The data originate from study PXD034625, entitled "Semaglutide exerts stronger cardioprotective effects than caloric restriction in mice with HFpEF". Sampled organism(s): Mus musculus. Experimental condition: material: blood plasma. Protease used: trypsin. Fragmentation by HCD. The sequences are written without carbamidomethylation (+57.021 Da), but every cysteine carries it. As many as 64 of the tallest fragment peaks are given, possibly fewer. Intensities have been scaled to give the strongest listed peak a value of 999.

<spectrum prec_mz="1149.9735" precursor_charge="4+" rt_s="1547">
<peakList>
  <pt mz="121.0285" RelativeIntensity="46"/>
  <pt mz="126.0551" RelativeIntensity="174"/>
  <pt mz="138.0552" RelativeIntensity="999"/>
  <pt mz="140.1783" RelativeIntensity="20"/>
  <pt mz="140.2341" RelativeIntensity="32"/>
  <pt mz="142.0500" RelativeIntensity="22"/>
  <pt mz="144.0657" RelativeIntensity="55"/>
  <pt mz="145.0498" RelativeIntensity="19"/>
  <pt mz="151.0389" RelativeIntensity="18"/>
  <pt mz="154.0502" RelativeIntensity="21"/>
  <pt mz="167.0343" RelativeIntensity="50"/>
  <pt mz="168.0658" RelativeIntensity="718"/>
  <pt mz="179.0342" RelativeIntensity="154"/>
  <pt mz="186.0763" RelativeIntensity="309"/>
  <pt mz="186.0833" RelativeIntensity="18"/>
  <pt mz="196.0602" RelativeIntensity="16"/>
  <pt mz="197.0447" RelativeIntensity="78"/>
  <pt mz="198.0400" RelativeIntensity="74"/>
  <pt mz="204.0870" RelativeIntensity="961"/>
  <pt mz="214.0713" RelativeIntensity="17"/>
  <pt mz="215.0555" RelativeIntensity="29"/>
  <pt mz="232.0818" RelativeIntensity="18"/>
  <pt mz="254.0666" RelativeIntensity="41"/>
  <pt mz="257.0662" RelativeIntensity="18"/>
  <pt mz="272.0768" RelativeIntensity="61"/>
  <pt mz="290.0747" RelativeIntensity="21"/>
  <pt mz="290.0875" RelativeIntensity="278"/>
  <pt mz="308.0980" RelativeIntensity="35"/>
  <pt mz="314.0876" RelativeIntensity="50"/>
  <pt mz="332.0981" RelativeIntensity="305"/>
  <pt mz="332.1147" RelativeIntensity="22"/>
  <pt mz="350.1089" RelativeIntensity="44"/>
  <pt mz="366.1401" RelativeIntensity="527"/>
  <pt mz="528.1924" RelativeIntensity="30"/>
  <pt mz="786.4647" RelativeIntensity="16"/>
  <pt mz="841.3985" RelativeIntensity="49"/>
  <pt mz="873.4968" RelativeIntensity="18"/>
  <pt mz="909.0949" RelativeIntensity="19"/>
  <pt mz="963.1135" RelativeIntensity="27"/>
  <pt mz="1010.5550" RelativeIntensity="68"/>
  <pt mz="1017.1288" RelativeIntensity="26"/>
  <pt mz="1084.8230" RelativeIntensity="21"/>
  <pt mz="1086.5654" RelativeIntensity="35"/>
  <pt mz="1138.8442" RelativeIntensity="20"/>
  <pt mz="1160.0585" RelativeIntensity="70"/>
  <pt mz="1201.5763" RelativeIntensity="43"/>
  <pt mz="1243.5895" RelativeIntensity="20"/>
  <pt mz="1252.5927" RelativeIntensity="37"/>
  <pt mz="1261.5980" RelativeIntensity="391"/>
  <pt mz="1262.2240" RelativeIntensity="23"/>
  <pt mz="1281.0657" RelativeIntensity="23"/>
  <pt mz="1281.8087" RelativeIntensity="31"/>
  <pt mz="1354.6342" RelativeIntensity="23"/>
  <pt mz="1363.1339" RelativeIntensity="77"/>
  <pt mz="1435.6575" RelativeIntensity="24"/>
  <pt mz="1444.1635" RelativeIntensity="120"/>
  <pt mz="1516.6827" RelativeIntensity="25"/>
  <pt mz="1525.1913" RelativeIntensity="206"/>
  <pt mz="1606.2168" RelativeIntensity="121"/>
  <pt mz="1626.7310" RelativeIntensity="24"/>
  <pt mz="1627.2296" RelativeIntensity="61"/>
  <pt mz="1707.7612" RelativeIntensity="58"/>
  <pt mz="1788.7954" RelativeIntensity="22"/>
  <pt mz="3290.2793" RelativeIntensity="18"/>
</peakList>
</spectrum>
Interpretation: unidentified
Neutral mass: 4595.865 Da